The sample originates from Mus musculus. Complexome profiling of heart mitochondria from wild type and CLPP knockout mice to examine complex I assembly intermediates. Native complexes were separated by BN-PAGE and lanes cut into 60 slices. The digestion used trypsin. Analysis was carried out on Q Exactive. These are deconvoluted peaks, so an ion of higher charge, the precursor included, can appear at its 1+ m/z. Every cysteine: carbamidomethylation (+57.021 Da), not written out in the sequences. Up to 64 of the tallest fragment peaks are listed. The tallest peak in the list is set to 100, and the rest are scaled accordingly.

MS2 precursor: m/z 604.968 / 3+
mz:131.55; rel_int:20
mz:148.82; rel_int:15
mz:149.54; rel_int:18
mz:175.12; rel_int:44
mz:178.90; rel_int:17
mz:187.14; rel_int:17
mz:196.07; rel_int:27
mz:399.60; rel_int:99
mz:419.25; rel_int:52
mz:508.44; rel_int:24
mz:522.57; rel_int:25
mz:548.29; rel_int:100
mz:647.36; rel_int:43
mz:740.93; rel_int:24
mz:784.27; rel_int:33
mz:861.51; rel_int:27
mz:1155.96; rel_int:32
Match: M(+15.99)NEETRKLFSELGSR (0.60)
Fragment matches:
ion	m/z
y1	175.12
y11^2+	647.36